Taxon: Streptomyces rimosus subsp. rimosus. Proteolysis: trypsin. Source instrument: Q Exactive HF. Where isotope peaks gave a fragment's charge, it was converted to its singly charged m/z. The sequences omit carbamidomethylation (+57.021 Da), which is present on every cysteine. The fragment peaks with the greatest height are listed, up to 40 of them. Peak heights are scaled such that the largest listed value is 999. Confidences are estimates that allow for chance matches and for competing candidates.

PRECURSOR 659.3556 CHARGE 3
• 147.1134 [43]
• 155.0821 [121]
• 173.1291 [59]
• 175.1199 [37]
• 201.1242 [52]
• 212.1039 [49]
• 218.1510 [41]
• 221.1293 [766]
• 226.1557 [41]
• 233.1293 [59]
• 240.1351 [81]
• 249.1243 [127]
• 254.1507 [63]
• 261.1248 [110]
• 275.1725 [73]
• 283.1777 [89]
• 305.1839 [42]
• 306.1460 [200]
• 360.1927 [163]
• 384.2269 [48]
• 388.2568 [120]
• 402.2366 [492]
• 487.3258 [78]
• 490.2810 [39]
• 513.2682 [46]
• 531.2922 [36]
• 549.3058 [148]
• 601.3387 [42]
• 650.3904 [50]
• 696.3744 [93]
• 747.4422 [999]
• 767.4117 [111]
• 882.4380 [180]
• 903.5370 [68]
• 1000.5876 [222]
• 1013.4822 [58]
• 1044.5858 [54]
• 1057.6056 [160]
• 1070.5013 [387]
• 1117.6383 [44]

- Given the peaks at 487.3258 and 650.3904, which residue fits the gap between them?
  The residue matching the gap of 163.0646 is tyrosine (Y), residue mass 163.0633.

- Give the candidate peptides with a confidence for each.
  GSLSGTLATMGPGVPYVIGAK, probability 99%

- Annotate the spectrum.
  - 747.4422: y7
- 1000.5876: y10
- 360.1927: VPY internal
- 1057.6056: y11
- 388.2568: y4
- 240.1351: b3-H2O
- 487.3258: y5
- 275.1725: y3
- 903.5370: y9
- 254.1507: PGV internal
- 201.1242: y2-NH3
- 650.3904: y6
- 212.1039: GPG internal
- 147.1134: y1
- 601.3387: PYVIGA internal
- 218.1510: y2

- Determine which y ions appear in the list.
  y1, y2, y3, y4, y5, y6, y7, y9, y10 and y11.

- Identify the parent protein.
  Thiamine pyrophosphate-containing protein YdaP (ydaP, A0ABY3YWH3), residues 408 to 428.